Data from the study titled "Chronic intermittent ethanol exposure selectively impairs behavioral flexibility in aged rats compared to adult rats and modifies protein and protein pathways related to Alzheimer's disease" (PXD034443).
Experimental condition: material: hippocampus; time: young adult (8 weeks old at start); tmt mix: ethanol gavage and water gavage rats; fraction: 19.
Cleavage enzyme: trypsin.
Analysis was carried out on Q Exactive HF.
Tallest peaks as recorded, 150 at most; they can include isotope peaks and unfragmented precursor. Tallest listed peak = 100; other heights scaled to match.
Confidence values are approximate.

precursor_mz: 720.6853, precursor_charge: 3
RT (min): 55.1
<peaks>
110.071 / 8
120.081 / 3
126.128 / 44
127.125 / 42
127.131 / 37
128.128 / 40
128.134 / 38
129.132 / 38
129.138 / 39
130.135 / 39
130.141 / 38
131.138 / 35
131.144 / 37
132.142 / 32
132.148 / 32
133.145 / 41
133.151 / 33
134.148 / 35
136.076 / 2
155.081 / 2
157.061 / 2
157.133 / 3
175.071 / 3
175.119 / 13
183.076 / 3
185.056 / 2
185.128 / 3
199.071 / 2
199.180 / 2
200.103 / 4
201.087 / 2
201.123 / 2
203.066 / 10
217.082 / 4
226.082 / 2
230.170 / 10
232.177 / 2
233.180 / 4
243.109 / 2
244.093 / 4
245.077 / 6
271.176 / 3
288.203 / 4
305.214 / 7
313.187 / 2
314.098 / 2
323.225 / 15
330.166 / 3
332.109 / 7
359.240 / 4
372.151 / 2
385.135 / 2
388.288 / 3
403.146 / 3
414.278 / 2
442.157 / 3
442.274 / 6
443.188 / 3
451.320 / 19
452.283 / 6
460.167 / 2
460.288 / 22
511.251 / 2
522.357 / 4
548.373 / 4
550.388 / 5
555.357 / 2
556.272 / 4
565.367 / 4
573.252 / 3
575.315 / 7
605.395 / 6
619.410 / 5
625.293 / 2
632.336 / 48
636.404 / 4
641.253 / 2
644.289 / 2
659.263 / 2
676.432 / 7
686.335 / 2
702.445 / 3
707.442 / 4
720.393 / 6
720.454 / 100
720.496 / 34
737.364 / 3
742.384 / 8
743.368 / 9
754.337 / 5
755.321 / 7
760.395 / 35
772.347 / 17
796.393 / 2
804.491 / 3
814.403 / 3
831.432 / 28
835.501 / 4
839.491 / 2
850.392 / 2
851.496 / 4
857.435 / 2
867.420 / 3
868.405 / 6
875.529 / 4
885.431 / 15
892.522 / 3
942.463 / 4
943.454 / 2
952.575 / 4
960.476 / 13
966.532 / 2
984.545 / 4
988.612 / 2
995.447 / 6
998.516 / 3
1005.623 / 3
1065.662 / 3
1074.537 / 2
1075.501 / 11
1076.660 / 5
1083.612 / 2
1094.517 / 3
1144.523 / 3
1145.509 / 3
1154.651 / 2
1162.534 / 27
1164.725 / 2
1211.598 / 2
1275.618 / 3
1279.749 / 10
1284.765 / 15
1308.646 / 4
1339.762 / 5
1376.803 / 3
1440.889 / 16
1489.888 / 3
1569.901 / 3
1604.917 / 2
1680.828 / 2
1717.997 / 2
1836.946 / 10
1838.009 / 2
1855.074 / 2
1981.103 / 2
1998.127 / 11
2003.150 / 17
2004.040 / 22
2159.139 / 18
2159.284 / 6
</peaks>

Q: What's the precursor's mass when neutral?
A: The expression (m/z − 1.00728) × 3 evaluates to 2159.034 Da.

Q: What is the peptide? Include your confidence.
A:
#1 IAQNESELISDEAQGDTALR (99%)

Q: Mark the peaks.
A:
| m/z | ion |
|---|---|
| 126.128 | tag reporter |
| 127.125 | tag reporter |
| 127.131 | tag reporter |
| 128.128 | tag reporter |
| 128.134 | tag reporter |
| 129.132 | tag reporter |
| 129.138 | tag reporter |
| 130.135 | tag reporter |
| 130.141 | tag reporter |
| 131.138 | tag reporter |
| 131.144 | tag reporter |
| 132.142 | tag reporter |
| 132.148 | tag reporter |
| 133.145 | tag reporter |
| 133.151 | tag reporter |
| 134.148 | tag reporter |
| 157.133 | a2 |
| 175.071 | internal SD-CO |
| 175.119 | y1 |
| 183.076 | internal EA-H2O |
| 185.056 | internal SD-H2O |
| 185.128 | b2 |
| 199.071 | internal ES-H2O |
| 200.103 | internal AQ |
| 201.087 | internal EA |
| 201.123 | internal IS |
| 203.066 | internal SD |
| 217.082 | internal ES |
| 226.082 | internal NE-H2O |
| 243.109 | internal QN |
| 244.093 | internal NE |
| 245.077 | internal DE |
| 271.176 | y2-NH3 |
| 288.203 | y2 |
| 313.187 | b3 |
| 314.098 | internal SDE-H2O |
| 330.166 | internal SEL |
| 332.109 | internal SDE |
| 359.240 | y3 |
| 372.151 | internal QNE |
| 403.146 | internal SDEA |
| 442.274 | y4-H2O |
| 443.188 | internal AQNE |
| 460.167 | internal NESE |
| 460.288 | y4 |
| 556.272 | b5 |
| 573.252 | y11-NH3^2+ |
| 575.315 | y5 |
| 625.293 | b6-H2O |
| 632.336 | y6 |
| 686.335 | y13-NH3^2+ |
| 742.384 | y7-H2O |
| 743.368 | y7-NH3 |
| 754.337 | b7-H2O |
| 755.321 | b7-NH3 |
| 760.395 | y7 |
| 772.347 | b7 |
| 814.403 | y8-NH3 |
| 831.432 | y8 |
| 857.435 | a8 |
| 867.420 | y16^2+ |
| 868.405 | b8-NH3 |
| 885.431 | b8 |
| 942.463 | y9-H2O |
| 943.454 | y9-NH3 |
| 960.476 | y9 |
| 998.516 | b9 |
| 1075.501 | y10 |
| 1144.523 | y11-H2O |
| 1145.509 | y11-NH3 |
| 1162.534 | y11 |
| 1275.618 | y12 |